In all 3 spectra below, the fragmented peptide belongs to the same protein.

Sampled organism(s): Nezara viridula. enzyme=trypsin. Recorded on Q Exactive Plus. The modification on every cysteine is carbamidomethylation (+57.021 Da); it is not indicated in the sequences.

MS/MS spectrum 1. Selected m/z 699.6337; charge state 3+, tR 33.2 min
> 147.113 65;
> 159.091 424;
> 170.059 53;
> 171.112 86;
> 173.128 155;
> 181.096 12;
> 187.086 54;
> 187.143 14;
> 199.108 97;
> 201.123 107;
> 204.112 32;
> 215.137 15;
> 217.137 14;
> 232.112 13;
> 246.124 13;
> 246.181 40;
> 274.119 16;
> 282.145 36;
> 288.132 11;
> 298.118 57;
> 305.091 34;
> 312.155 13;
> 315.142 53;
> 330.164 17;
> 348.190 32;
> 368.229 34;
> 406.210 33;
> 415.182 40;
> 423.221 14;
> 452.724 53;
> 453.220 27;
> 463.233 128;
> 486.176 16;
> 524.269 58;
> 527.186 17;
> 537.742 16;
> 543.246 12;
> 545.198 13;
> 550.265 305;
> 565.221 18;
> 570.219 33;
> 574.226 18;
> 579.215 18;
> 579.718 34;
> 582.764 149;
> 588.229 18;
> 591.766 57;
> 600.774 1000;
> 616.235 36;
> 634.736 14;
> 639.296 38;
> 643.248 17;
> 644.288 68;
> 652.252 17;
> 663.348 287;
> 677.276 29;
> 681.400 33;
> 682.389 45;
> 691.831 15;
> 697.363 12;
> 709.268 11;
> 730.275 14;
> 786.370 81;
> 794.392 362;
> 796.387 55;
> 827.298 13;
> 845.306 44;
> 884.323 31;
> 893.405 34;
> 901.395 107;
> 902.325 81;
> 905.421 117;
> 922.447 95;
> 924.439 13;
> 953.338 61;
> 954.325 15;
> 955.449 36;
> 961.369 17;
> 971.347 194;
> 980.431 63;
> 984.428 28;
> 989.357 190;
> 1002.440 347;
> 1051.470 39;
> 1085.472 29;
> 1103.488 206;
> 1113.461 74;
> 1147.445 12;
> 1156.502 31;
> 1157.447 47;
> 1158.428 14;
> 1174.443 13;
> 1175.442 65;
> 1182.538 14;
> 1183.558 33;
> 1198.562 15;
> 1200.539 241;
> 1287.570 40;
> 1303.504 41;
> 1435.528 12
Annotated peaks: y1 +K 147.113 | y2 +V 246.181 | y3 +C 406.210 | y4 +G 463.233 | y5 +S 550.265 | y6 +L 663.348 | y7 +M 794.392 | y8 +Q 922.447 | y17 2+ 984.428 | b4 545.198 | b5 +A 616.235 | b6 +N 730.275 | b7 +D 845.306 | b8 +G 902.325 | b9 +S 989.357 | b10 +W 1175.442 | b10 2+ 588.229 | b11 +Q 1303.504 | b11 2+ 652.252 | y8-NH3 905.421 | y8-H2O 2+ 452.724 | y8-NH3 2+ 453.220 | b4-H2O 527.186 | b7-H2O 827.298 | b8-H2O 884.323 | b9-H2O 971.347 | b9-H2O 2+ 486.176 | b10-H2O 2+ 579.215 | b11-H2O 2+ 643.248 | a9 961.369 | a10 1147.445 | LS-CO internal 173.128 | LS internal 201.123 | SW-CO internal 246.124 | SW internal 274.119 | SGC internal 305.091 | imm(W) 159.091
Rank 1: EYDHANDGSWQMLSGCVK [near certain, 99%]

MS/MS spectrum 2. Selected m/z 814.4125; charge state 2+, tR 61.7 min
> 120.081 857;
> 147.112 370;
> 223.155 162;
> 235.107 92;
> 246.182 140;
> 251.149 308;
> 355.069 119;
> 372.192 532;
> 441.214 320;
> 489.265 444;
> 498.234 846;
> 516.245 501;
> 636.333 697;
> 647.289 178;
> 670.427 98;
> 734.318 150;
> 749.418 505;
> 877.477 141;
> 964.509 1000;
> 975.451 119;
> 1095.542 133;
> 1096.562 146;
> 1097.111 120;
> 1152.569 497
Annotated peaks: y1 +K 147.112 | y2 +V 246.182 | y4 +DQ 489.265 | y5 +F 636.333 | y6 +I 749.418 | y7 +Q 877.477 | y8 +S 964.509 | y9 +M 1095.542 | y10 +G 1152.569 | b3-NH3 372.192 | b5-NH3 516.245 | b6-NH3 647.289 | b7-NH3 734.318 | b9-NH3 975.451 | FS internal 235.107 | imm(F) 120.081
Rank 1: QIFSGMSQIFDQVK [near certain, 99%]

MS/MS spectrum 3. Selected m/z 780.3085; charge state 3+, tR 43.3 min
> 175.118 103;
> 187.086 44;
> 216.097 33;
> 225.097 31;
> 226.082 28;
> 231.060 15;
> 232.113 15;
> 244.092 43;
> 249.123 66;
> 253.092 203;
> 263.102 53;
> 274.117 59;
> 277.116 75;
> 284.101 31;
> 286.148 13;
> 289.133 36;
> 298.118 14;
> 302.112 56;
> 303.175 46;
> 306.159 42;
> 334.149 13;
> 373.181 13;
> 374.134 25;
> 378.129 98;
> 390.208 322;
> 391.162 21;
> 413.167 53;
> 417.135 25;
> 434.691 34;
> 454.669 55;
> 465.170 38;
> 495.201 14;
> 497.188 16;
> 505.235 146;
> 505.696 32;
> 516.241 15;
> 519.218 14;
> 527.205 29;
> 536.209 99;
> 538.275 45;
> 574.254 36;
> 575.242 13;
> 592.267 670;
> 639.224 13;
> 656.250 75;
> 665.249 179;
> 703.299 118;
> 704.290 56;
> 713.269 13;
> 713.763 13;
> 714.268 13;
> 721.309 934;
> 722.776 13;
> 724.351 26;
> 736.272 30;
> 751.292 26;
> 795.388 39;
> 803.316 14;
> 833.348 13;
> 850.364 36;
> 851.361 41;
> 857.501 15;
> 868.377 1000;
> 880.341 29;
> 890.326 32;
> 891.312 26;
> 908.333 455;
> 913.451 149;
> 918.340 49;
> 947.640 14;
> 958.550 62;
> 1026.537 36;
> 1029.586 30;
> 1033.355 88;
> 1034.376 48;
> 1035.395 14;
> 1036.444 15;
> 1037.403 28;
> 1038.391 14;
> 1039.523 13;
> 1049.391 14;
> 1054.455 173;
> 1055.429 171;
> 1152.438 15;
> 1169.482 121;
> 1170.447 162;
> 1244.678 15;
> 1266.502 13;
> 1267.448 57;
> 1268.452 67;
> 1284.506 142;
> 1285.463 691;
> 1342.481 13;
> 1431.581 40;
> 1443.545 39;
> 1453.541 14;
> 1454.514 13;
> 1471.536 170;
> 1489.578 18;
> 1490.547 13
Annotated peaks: y1 +R 175.118 | y2 +Q 303.175 | y3 +S 390.208 | y4 +D 505.235 | y5 +S 592.267 | y6 +E 721.309 | y7 +F 868.377 | y7 2+ 434.691 | y8 +W 1054.455 | y9 +D 1169.482 | y10 +D 1284.506 | y11 +F 1431.581 | b2 +DH 253.092 | b4 +PD 465.170 | b5 +A 536.209 | b6 +E 665.249 | b8 +NE 908.333 | b8 2+ 454.669 | b11 +FDD 1285.463 | b12 +W 1471.536 | b12 2+ 736.272 | y2-NH3 286.148 | y3-NH3 373.181 | y5-H2O 574.254 | y5-NH3 575.242 | y6-H2O 703.299 | y7-H2O 850.364 | y8-H2O 1036.444 | y8-NH3 2+ 519.218 | y10-H2O 1266.502 | y17-NH3 2+ 1035.395 | b8-H2O 890.326 | b8-NH3 891.312 | b11-H2O 1267.448 | b12-NH3 1454.514 | a2 225.097 | a8 880.341 | a12 1443.545 | SQ internal 216.097 | EN-H2O internal 226.082 | DD internal 231.060 | EN internal 244.092 | EF-CO internal 249.123 | FD internal 263.102 | DW-CO internal 274.117 | EF internal 277.116 | DW internal 302.112 | FDD internal 378.129 | NEF internal 391.162 | PDAE internal 413.167 | PDAEN internal 527.205 | PDAENE internal 656.250 | b11-H2O isotope 1268.452
Rank 1: DHPDAENEFDDWFESDSQR [near certain, 99%]

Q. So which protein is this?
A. L-type lectin-like domain-containing protein (NEZAVI_LOCUS12442, A0A9P0MVE5).

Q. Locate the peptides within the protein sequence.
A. EYDHANDGSWQMLSGCVK (10-27), DHPDAENEFDDWFESDSQR (148-166), QIFSGMSQIFDQVK (170-183).

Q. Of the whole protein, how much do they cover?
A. They cover 15% of the protein, 51 of its 348 residues.